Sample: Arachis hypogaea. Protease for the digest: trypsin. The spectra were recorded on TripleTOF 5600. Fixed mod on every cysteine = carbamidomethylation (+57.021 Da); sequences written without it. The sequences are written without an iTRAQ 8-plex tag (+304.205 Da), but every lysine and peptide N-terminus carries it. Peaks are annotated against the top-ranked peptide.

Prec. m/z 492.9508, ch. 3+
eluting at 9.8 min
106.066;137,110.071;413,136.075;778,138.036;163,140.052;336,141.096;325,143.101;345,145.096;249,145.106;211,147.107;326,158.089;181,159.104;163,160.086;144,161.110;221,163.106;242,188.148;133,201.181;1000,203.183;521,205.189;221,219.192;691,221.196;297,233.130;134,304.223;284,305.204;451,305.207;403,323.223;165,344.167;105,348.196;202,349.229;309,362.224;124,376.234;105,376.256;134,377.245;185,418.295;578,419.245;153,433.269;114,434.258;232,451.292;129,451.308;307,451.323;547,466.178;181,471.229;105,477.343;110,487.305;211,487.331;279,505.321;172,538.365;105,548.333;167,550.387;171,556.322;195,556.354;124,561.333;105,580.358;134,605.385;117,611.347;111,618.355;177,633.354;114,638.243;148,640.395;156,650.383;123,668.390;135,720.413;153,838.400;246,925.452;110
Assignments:
136.075  imm. Y
418.295  b1
505.321  b2
580.358  y2
640.395  a3
650.383  b3-H2O
668.390  b3
720.413  y4-H2O
ID: LSYAGTEK, 0.95
Formula: C52[13C]14H109N15[15N]2O20 | Calculated monoisotopic mass: 1475.8445 Da | Matched intensity: 14% | Source protein: Uncharacterized protein (Ahy_A01g001768, A0A445EPD7) | Position in protein: 1035-1042 | Organism: Arachis hypogaea | Residues the ladder does not order: A4-T6, E7-K8